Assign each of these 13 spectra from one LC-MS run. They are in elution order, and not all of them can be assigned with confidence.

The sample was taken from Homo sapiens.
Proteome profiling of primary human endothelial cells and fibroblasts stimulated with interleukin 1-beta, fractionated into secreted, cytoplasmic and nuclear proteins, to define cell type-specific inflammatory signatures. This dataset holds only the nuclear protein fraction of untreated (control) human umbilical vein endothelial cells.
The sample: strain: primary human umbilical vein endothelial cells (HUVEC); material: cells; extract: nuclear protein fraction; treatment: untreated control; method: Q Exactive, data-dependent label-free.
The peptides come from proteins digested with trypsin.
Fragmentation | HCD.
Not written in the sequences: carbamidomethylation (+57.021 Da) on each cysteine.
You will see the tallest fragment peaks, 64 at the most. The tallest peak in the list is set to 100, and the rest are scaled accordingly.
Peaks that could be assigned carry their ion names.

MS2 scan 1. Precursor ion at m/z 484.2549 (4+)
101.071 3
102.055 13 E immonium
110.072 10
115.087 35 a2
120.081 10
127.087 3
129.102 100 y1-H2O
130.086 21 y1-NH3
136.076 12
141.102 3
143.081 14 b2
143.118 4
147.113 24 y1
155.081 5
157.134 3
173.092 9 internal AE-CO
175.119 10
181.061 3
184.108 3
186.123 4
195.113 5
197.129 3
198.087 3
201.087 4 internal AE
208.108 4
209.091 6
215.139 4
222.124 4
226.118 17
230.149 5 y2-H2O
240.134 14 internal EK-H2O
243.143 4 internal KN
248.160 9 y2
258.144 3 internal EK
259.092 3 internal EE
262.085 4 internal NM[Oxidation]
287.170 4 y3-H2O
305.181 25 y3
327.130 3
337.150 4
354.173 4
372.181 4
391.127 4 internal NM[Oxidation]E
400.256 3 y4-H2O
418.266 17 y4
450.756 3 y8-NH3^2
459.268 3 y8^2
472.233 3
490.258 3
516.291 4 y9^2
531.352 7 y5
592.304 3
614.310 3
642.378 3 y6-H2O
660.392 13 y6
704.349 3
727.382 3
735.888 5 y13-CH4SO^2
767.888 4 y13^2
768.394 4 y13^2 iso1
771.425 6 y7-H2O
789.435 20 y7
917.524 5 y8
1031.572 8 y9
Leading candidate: AAEKNM[Oxidation]EINKEELLGTK (firm)

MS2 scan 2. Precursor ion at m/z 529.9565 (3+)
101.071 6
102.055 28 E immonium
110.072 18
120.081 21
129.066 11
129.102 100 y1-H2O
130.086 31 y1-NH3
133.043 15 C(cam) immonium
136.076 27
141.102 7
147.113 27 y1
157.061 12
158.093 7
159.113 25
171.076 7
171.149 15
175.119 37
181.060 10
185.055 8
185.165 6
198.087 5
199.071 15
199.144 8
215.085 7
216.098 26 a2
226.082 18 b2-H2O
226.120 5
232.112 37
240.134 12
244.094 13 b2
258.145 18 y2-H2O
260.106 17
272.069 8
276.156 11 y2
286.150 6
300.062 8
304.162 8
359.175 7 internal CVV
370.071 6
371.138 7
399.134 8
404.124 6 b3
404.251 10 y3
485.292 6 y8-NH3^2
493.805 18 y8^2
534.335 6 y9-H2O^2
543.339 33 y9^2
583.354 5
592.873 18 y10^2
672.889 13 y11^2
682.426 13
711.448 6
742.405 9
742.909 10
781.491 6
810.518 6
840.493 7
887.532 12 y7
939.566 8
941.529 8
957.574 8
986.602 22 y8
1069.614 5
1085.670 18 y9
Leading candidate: NECVVVIRVDKEK (firm)

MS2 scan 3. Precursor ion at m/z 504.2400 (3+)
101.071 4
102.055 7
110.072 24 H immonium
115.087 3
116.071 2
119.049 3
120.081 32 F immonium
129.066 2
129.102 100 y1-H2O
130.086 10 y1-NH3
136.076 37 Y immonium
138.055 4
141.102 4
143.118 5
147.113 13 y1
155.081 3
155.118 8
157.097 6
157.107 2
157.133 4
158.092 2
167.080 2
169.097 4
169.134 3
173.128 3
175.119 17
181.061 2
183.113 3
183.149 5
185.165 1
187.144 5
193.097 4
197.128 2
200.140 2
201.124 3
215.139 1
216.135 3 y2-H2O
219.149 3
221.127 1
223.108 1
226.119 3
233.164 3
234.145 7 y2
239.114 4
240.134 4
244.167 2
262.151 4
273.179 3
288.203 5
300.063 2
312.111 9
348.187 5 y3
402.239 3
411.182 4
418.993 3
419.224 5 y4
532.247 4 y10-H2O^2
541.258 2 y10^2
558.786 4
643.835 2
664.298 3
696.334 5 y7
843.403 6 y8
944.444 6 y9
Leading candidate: [Carbamyl]-GVVMHTFGGYANSK (firm)

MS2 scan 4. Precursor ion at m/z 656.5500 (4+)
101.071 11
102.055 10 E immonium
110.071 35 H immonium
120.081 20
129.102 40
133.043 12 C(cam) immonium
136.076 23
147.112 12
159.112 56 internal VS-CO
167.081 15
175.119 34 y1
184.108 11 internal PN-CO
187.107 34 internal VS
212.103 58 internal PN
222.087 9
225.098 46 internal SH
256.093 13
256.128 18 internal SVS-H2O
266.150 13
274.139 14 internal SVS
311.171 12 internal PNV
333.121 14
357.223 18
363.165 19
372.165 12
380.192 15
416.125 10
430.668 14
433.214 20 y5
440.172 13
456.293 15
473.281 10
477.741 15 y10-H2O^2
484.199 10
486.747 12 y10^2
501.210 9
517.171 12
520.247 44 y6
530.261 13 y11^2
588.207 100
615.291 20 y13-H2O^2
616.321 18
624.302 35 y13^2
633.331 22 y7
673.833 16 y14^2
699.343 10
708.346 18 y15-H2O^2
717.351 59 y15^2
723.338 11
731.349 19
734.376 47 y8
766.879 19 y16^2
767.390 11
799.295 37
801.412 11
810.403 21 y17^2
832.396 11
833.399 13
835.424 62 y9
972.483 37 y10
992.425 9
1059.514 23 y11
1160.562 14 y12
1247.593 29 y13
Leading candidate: [Acetyl]-M[Oxidation]SGECAPNVSVSVSTSHTTISGGGSR (firm)

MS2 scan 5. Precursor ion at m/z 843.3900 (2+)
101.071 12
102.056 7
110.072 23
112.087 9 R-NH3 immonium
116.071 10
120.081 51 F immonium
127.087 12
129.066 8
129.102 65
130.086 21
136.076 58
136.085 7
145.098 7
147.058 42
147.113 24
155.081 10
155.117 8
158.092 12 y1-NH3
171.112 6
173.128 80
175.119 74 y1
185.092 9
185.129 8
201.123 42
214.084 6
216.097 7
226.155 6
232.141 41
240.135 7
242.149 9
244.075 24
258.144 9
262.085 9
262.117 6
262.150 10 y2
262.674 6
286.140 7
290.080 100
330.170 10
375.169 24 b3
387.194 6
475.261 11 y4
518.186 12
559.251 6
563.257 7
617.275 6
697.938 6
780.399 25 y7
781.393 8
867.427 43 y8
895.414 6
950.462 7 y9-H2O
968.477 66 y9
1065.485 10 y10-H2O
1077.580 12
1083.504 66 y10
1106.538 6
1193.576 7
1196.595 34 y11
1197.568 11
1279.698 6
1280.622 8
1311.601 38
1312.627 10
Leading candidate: [Carbamyl]-TVMDIDTSGTFNVSR (firm)

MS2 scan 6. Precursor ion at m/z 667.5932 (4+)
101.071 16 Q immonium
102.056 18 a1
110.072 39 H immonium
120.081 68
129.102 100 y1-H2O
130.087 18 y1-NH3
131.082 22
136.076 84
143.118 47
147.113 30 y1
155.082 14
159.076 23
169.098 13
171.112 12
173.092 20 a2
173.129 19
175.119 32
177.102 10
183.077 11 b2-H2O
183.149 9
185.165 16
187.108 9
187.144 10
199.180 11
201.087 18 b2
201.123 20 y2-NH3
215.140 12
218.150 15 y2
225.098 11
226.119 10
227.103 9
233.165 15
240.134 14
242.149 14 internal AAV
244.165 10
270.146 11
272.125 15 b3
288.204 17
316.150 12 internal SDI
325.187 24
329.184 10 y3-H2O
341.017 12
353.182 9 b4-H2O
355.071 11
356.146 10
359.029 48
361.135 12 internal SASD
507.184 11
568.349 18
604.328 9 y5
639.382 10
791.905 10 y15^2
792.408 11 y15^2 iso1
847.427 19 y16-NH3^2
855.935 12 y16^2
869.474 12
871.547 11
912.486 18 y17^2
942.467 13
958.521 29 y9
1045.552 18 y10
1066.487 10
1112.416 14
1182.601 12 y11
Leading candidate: EAAVSASDILQESAIHSPGTVEKEAK (good)

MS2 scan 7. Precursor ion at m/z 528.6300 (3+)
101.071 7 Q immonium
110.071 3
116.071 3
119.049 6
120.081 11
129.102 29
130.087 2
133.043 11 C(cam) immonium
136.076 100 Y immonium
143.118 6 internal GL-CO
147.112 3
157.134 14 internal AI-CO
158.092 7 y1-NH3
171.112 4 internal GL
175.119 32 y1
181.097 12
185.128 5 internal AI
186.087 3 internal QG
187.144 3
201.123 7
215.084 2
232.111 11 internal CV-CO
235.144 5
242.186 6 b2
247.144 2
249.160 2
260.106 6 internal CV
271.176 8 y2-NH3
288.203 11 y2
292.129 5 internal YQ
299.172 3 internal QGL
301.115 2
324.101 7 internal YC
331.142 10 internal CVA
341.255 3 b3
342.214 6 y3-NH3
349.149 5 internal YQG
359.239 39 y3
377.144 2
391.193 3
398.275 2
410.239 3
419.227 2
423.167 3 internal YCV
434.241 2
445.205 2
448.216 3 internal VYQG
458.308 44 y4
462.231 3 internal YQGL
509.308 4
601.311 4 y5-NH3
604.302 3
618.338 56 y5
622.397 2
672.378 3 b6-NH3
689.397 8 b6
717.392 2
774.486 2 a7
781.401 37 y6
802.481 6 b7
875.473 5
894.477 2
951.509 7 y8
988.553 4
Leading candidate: LKVYQGLYCVAIR selected as M+1 (good)

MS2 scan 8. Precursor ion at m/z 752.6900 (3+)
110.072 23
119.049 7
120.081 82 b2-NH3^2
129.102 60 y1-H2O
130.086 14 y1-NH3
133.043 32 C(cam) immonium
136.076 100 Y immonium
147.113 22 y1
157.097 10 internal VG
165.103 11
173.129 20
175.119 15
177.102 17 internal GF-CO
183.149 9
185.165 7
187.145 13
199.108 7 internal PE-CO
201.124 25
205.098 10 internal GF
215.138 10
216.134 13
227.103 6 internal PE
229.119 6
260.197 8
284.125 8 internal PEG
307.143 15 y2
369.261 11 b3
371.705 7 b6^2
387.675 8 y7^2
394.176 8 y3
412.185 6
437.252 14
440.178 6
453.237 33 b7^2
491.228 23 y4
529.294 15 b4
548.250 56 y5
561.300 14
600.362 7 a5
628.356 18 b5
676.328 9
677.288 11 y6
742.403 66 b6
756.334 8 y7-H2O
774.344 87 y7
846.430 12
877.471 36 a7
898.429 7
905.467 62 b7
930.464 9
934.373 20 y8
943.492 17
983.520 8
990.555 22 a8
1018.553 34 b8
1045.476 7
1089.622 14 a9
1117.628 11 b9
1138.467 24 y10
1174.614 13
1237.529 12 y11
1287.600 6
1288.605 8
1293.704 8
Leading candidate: RVICVNYLVGFCPEGPSCK selected as M+1 (good)

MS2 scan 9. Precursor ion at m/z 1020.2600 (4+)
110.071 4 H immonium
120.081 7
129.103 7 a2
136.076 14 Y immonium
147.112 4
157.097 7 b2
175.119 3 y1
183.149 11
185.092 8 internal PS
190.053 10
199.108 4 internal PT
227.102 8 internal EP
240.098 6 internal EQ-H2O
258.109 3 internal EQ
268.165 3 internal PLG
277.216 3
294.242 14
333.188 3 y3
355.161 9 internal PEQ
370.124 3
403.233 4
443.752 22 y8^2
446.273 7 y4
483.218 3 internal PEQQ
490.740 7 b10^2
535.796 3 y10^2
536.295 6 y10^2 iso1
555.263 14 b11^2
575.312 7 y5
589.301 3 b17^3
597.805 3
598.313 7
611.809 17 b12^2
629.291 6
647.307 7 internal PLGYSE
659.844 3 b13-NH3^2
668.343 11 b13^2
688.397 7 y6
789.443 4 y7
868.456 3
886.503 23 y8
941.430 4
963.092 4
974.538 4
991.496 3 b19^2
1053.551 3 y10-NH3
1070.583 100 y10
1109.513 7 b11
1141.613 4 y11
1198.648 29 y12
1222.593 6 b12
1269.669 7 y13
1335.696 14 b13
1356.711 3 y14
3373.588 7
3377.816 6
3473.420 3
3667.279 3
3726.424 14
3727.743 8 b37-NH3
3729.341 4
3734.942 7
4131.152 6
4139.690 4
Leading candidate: GVHKEGSLGDELLPLGYSEPEQQEGASAGAPSPTLELASR selected as M+1 (good)

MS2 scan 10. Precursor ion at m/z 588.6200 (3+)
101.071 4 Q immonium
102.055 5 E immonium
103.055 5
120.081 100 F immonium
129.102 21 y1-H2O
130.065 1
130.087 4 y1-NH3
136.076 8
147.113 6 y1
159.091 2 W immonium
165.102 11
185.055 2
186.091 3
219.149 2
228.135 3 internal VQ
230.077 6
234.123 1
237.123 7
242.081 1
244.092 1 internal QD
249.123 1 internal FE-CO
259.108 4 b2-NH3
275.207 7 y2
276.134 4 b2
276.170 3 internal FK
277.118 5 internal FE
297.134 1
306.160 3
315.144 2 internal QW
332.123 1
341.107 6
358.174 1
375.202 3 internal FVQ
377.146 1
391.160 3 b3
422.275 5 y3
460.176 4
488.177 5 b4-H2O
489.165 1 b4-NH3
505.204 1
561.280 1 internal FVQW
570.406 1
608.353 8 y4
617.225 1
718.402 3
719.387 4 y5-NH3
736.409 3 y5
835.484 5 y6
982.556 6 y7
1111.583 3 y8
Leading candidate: FQDN[Deamidated]FEFVQWFKK (fair) or FQDNFEFVQWFKK selected as M+1 (speculative)

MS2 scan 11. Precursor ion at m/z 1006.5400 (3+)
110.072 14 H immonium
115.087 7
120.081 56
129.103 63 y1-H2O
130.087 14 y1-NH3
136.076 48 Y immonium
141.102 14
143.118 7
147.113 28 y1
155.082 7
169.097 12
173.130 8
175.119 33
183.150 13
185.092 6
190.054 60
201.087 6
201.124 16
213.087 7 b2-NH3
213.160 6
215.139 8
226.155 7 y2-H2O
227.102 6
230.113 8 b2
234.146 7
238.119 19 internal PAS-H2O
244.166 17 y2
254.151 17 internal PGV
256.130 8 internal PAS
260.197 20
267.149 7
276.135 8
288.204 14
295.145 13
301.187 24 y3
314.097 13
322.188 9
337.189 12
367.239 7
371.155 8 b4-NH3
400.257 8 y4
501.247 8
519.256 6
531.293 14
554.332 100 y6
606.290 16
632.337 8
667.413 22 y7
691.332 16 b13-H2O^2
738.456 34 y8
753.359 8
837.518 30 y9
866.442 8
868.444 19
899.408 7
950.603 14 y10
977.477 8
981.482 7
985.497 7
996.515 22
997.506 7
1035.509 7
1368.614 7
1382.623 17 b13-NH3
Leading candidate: QTSAILQQHYGGDIPASVAELVALPGVGPK selected as M+1 (tentative) or QTSAILQ[Deamidated]QHYGGDIPASVAELVALPGVGPK (speculative) or QTSAILQQ[Deamidated]HYGGDIPASVAELVALPGVGPK (speculative)

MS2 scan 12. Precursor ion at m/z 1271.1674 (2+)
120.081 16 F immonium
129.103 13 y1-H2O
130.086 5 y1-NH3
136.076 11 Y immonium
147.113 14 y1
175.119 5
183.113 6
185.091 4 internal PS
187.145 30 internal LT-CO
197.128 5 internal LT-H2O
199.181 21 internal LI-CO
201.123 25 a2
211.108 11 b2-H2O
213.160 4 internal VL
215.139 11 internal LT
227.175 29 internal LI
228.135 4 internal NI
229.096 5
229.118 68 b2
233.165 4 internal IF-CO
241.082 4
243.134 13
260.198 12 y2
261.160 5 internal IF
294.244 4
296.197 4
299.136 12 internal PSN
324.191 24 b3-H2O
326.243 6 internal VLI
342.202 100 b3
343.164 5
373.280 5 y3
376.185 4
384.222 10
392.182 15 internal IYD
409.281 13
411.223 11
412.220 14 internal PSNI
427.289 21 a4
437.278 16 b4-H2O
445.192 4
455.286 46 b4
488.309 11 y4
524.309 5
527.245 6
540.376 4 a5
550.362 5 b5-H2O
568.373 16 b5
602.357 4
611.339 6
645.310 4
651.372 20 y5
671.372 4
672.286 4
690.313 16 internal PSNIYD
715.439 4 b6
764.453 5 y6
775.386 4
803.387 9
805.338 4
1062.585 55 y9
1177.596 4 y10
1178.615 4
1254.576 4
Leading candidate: EVLIIFSSLTTCDPSNIYDLIK (firm)

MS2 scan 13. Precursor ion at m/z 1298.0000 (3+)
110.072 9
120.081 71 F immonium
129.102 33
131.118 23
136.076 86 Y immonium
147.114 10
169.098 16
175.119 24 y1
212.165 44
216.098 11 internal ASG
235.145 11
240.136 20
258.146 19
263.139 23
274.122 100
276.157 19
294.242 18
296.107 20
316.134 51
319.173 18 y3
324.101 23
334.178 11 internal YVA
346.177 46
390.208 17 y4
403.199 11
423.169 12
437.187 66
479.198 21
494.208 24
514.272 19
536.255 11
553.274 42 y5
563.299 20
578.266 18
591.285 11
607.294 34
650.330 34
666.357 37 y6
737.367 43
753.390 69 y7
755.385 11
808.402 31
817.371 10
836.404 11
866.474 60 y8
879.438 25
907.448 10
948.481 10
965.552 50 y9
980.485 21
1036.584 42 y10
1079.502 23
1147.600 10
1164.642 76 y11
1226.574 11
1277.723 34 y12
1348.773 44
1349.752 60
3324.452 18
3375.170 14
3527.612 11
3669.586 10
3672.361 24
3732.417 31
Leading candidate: [Acetyl]-ANREKMTQIMFETFNVPAMYVAIQAVLSLYASGR (good)